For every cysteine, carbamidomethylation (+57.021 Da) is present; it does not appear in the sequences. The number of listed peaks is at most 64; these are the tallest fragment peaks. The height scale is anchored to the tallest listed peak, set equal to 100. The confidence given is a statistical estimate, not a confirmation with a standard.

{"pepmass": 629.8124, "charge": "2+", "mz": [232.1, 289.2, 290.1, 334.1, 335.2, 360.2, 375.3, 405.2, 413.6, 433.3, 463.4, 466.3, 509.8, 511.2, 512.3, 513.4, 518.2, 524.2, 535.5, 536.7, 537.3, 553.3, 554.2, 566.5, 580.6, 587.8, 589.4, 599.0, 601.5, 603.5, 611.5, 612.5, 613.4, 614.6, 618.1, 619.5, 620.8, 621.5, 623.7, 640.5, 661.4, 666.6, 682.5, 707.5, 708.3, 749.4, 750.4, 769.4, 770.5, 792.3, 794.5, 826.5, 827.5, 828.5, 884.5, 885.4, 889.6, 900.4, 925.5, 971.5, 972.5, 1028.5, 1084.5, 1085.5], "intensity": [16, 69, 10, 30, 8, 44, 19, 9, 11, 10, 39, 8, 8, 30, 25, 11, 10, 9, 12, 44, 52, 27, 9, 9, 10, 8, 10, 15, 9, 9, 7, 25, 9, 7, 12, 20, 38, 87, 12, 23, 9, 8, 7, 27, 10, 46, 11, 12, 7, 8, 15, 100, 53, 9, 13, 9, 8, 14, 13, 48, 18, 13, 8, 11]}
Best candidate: GEFVGEQHSIR
Match confidence: 0.99
Formula: C54H83N17O18
Monoisotopic mass: 1257.6102 Da
Precursor error: +0.0 ppm
Protein's organism: Chlamydomonas reinhardtii
Marked peaks: 375.3: y3; 512.3: y4; 640.5: y5; 769.4: y6; 826.5: y7; 925.5: y8; 463.4: y8^2; 536.7: y9^2; 601.5: y10^2; 334.1: b3; 433.3: b4; 884.5: b8; 971.5: b9; 1084.5: b10; 620.8: prec-H2O^2; 513.4: y4+i; 770.5: y6+i; 827.5: y7+i; 885.4: b8+i; 972.5: b9+i

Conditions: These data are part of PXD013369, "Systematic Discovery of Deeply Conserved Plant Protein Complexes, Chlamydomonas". The analysed material came from Chlamydomonas reinhardtii. Conditions of this sample: run type: fraction series; strain: UTEX 2337 (cell wall-less); material: whole cells; extract: nuclear extract (CelLytic PN kit); method: size exclusion fractionation (BioSep-SEC-s4000), Orbitrap Fusion; fraction: 27. Enzyme: trypsin. Fragment tolerance: 0.5 m/z.